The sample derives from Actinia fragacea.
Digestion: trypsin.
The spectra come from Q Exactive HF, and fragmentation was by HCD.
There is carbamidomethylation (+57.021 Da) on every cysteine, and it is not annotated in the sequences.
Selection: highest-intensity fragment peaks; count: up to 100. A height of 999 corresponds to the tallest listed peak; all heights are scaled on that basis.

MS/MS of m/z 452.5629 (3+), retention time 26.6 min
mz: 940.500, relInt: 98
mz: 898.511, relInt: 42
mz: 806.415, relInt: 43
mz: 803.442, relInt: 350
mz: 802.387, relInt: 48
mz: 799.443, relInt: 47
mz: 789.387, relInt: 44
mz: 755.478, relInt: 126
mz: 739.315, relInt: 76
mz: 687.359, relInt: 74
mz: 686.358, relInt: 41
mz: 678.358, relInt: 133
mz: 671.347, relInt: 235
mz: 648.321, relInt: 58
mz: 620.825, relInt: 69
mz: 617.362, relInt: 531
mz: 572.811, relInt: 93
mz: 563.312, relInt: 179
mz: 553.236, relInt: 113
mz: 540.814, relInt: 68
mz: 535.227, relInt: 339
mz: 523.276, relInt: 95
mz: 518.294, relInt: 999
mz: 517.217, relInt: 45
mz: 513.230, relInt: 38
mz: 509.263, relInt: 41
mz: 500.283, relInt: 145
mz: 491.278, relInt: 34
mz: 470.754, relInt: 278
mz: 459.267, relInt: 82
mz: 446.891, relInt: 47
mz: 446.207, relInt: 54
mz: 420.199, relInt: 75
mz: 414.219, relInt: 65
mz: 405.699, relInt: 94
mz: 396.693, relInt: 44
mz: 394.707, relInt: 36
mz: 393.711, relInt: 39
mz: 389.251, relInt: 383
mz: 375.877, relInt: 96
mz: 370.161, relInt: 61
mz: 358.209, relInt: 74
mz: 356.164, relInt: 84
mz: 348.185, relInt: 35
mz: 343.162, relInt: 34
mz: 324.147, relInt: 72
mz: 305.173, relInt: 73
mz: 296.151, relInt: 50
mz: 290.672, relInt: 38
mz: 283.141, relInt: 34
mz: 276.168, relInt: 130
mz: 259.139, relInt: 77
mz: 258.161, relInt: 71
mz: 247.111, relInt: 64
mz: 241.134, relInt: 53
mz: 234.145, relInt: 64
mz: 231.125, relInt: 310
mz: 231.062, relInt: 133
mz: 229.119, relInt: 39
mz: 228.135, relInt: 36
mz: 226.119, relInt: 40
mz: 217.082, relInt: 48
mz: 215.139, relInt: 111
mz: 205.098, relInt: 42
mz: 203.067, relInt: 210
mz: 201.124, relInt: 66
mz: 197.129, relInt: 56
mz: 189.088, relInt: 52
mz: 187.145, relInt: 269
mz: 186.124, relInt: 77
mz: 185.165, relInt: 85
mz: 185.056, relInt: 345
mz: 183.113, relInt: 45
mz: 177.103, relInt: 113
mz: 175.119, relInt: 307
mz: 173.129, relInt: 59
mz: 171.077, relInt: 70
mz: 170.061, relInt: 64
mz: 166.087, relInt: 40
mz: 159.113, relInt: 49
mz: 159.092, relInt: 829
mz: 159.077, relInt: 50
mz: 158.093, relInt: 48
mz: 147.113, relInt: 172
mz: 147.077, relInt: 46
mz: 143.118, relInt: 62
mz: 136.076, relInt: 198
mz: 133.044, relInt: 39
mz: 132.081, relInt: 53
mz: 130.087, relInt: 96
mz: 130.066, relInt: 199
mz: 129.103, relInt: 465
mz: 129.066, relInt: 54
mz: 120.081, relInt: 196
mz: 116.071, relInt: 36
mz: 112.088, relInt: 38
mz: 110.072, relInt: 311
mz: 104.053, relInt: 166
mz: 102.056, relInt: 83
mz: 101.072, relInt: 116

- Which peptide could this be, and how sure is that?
  DDGKHWVELTR
Conf.: 99%

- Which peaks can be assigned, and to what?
  y1 (175.119), y2 (276.168), y3 (389.251), y4 (518.294), y5 (617.362), y6 (803.442), y7 (940.500), y7^2 (470.754), y9^2 (563.312), y9^3 (375.877), y10^2 (620.825), y10^3 (414.219), b2 (231.062), b5 (553.236), b6 (739.315), b6^2 (370.161), y1-NH3 (158.093), y2-NH3 (259.139), y3-H2O^2 (186.124), y4-H2O (500.283), y6-NH3^2 (393.711), b5-H2O (535.227), a2 (203.067), precursor-NH3^3 (446.891), internal LT-CO (187.145), internal LT-H2O (197.129), internal VE-CO (201.124), internal LT (215.139), internal VE (229.119), internal HW-CO (296.151), internal HW (324.147), internal GKHW (509.263), E immonium (102.056), H immonium (110.072), R-NH3 immonium (112.088), W immonium (159.092)